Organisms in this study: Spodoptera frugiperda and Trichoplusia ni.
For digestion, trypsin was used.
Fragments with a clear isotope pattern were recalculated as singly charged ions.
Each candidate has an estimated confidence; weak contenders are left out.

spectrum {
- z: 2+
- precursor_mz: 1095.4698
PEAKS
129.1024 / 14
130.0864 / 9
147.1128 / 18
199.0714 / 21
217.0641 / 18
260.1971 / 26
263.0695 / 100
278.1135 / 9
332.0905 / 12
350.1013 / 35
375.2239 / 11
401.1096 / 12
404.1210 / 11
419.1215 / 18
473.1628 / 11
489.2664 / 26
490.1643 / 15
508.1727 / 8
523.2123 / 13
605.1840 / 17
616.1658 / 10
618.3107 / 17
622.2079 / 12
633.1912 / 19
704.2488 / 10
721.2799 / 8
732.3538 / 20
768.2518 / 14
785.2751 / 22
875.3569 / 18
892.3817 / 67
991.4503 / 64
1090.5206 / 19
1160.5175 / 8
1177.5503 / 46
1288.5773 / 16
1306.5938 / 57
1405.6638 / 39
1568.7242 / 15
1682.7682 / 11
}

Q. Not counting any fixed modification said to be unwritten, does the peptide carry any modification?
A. Yes, this peptide carries oxidation on M1 and carbamidomethylation on C13.

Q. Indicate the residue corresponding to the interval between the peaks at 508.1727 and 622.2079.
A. The two peaks differ by 114.0352; this matches asparagine (N), residue mass 114.0429.

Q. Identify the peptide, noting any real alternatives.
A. M(+15.99)DSSANYVESVVC(+57.02)NENDLK (0.99)

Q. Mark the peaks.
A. 147.1128 y(1), 260.1971 y(2), 375.2239 y(3), 489.2664 y(4), 618.3107 y(5), 732.3538 y(6), 892.3817 y(7), 991.4503 y(8), 1090.5206 y(9), 1177.5503 y(10), 1306.5938 y(11), 1405.6638 y(12), 1568.7242 y(13), 1682.7682 y(14), 263.0695 b(2), 350.1013 b(3), 508.1727 b(5), 622.2079 b(6), 785.2751 b(7), 129.1024 y(1)-H2O, 130.0864 y(1)-NH3, 875.3569 y(7)-NH3, 1160.5175 y(10)-NH3, 1288.5773 y(11)-H2O, 199.0714 b(2)-CH4SO, 332.0905 b(3)-H2O, 419.1215 b(4)-H2O, 490.1643 b(5)-H2O, 605.1840 b(6)-NH3, 721.2799 b(7)-CH4SO, 768.2518 b(7)-NH3, 278.1135 int NY, 404.1210 int C(+57.02)NE, 473.1628 int NEND

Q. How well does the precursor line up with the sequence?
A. Taking 1095.4699 as the calculated m/z, the error equals -0.1 ppm.